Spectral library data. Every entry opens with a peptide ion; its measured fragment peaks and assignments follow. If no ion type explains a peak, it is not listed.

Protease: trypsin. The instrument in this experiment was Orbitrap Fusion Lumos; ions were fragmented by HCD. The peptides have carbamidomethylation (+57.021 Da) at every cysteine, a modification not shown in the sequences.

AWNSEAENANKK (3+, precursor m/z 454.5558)
	[102.056, 11%] "immonium E"
	[129.104, 24%] "y1-H2O"
	[130.087, 9%] "y1-NH3"
	[147.114, 14%] "y1"
	[159.093, 50%] "immonium W"
	[174.089, 28%] "int NS-CO"
	[184.074, 7%] "int NS-H2O"
	[186.089, 6%] "int NA"
	[189.089, 18%] "int SE-CO"
	[201.089, 11%] "int EA"
	[202.084, 37%] "int NS"
	[217.083, 27%] "int SE"
	[230.131, 100%] "a2"
	[243.148, 9%] "int NK"
	[258.126, 57%] "b2"
	[270.113, 6%] "int SEA-H2O"
	[275.210, 17%] "y2"
	[287.671, 7%] "y5++"
	[288.122, 8%] "int SEA"
	[313.116, 16%] "int NSE-H2O"
	[315.134, 10%] "int AEN"
	[331.128, 23%] "int NSE"
	[387.711, 15%] "y7++"
	[389.255, 19%] "y3"
	[460.290, 24%] "y4"
	[486.747, 7%] "y9-H2O++"
	[495.751, 31%] "y9++"
	[543.768, 8%] "y10-H2O++"
	[544.258, 22%] "y10-NH3++"
	[552.773, 29%] "y10++"
	[557.313, 14%] "y5-NH3"
	[574.337, 49%] "y5"
	[637.302, 8%] "y11-NH3++"
	[685.371, 13%] "y6-H2O"
	[686.358, 12%] "y6-NH3"
	[703.382, 57%] "y6"
	[757.384, 21%] "y7-NH3"
	[774.418, 99%] "y7"
	[885.449, 13%] "y8-H2O"
	[903.461, 47%] "y8"
	[990.492, 33%] "y9"
Conf.: 99%

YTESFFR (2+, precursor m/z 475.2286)
	[120.082, 21%] "immonium F"
	[136.077, 100%] "immonium Y"
	[158.094, 4%] "y1-NH3"
	[175.121, 17%] "y1"
	[203.104, 4%] "int TE-CO"
	[207.114, 2%] "int SF-CO"
	[213.089, 2%] "int TE-H2O"
	[231.097, 3%] "int TE"
	[235.110, 2%] "int SF"
	[237.125, 33%] "a2"
	[247.110, 11%] "b2-H2O"
	[265.120, 7%] "b2"
	[267.152, 2%] "int FF-CO"
	[295.146, 2%] "int FF"
	[305.163, 13%] "y2-NH3"
	[318.133, 2%] "int TES"
	[322.190, 8%] "y2"
	[346.142, 4%] "int ESF-H2O"
	[364.155, 2%] "int ESF"
	[376.152, 1%] "b3-H2O"
	[384.689, 1%] "y6-H2O++"
	[452.232, 4%] "y3-NH3"
	[469.261, 10%] "y3"
	[538.281, 2%] "y4-H2O"
	[539.266, 3%] "y4-NH3"
	[556.292, 55%] "y4"
	[667.327, 18%] "y5-H2O"
	[668.312, 3%] "y5-NH3"
	[685.336, 88%] "y5"
	[768.375, 7%] "y6-H2O"
	[786.385, 76%] "y6"
Conf.: 99%

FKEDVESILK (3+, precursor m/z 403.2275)
	[102.056, 21%] "immonium E"
	[120.082, 97%] "immonium F"
	[129.103, 100%] "y1-H2O"
	[130.088, 36%] "y1-NH3"
	[147.114, 83%] "y1"
	[187.145, 10%] "y3++"
	[242.189, 11%] "y2-H2O"
	[260.199, 88%] "y2"
	[260.625, 15%] "b4++"
	[276.174, 21%] "b2"
	[314.207, 9%] "int SIL"
	[373.175, 17%] "int KED"
	[373.284, 10%] "y3"
	[405.215, 13%] "b3"
	[460.317, 46%] "y4"
	[520.245, 39%] "b4"
	[571.348, 23%] "y5-H2O"
	[589.361, 26%] "y5"
	[591.320, 9%] "a5"
	[619.316, 16%] "b5"
Conf.: 99%